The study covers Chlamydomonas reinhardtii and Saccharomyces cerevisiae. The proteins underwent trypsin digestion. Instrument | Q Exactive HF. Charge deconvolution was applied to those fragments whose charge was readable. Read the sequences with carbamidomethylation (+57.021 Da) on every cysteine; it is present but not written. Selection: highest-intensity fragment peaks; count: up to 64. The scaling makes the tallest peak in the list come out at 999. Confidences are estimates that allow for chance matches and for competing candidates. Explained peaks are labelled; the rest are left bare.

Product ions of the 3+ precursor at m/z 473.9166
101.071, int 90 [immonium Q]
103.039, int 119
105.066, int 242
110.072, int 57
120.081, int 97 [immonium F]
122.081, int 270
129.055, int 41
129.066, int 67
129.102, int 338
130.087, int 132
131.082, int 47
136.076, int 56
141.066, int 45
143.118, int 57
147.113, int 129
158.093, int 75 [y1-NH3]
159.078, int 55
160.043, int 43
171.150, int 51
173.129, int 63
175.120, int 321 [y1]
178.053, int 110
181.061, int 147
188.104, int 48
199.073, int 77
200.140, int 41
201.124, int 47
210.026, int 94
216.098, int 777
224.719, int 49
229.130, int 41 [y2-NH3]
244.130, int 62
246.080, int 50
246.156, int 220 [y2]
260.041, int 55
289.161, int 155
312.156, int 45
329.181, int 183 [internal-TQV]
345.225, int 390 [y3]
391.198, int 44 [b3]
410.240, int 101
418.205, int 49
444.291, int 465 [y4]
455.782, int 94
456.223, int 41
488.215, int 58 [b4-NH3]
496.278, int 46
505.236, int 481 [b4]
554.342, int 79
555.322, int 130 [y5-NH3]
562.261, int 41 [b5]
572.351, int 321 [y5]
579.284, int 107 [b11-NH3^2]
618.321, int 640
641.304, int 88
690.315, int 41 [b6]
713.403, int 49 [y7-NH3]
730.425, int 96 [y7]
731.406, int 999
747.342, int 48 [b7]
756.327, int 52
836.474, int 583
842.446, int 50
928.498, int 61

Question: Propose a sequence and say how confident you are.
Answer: KFDNGQGTQVVAR, 99%

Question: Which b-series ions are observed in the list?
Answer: b3, b4, b5, b6 and b7.

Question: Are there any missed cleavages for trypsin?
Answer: 1: after K1.

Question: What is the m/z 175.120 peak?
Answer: That peak, m/z 175.120, is y1: the last residue (R), charge 1+.